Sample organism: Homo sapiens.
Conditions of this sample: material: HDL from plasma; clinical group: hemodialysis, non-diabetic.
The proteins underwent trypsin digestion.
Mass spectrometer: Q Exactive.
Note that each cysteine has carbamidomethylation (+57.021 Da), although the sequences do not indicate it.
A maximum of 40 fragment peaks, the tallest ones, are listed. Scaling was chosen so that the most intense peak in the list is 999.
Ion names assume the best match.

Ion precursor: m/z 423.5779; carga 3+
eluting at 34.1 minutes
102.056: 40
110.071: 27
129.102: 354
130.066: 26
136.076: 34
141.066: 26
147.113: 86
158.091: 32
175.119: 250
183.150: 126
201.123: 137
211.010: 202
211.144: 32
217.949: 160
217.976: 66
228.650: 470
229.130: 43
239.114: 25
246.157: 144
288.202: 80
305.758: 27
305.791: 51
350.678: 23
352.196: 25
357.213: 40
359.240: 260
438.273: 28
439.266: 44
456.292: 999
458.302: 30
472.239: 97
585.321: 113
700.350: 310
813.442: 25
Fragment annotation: [(175.119, "y1"), (246.157, "y2"), (359.240, "y3"), (456.292, "y4"), (228.650, "y4^2"), (357.213, "b3"), (585.321, "b5"), (700.350, "b6"), (350.678, "b6^2"), (813.442, "b7"), (158.091, "y1-NH3"), (229.130, "y2-NH3"), (439.266, "y4-NH3"), (438.273, "b4-H2O"), (201.123, "a2"), (183.150, "internal IP-CO"), (211.144, "internal IP"), (472.239, "internal KVED"), (102.056, "imm. E")]
ID: DLKVEDIPLAR [0.99]
Modifications: none
Formula: C56H97N15O18
Error: -1.4 ppm
Matched intensity: 72%
Bonds covered: 7 of 10
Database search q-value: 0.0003